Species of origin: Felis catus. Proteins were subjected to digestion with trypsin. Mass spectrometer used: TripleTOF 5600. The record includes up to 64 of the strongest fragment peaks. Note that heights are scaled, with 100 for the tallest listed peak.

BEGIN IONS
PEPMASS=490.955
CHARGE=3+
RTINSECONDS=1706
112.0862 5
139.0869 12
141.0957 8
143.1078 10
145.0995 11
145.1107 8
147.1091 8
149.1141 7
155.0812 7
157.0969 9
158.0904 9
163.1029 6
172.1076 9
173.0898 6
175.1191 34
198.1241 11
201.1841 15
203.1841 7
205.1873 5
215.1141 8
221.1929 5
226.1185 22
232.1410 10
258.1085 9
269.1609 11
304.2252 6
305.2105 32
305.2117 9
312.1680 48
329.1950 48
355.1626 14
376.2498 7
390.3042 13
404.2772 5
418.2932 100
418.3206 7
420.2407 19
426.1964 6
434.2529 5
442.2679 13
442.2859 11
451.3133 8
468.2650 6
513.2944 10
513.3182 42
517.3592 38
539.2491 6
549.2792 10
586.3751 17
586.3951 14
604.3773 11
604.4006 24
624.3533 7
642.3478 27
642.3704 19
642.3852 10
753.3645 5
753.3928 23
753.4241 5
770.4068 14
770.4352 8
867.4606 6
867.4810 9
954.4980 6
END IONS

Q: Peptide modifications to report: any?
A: Affirmative: an iTRAQ 8-plex tag on the N-terminus.

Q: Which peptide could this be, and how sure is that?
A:
* [+304.2054]-IVSPQEALPGR | very strong

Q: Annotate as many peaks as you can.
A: 418.29 is b1; 312.17 is y3-NH3; 329.20 is y3; 513.32 is y5; 517.36 is b2; 175.12 is y1; 642.35 is y6; 604.40 is b3; 753.39 is y7-NH3; 226.12 is int. PQ; 586.40 is b3-H2O; 770.41 is y7; 355.16 is int. PQE; 390.30 is a1; 198.12 is int. PQ-CO; 442.29 is y4; 232.14 is y2; 258.11 is int. QE; 305.21 is intact tag; 158.09 is y1-NH3; 215.11 is y2-NH3; 155.08 is int. PG; 624.35 is y6-H2O; 426.20 is int. PQEA; 954.50 is y9; 867.46 is y8; 112.09 is imm(R-NH3)

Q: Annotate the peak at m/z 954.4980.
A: m/z 954.4980, ion y9, the last 9 residues (SPQEALPGR), charge 1+.

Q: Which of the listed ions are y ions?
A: y1, y2, y3, y4, y5, y6, y7, y8 and y9.

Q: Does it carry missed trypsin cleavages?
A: It has none.

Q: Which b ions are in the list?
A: b1, b2 and b3.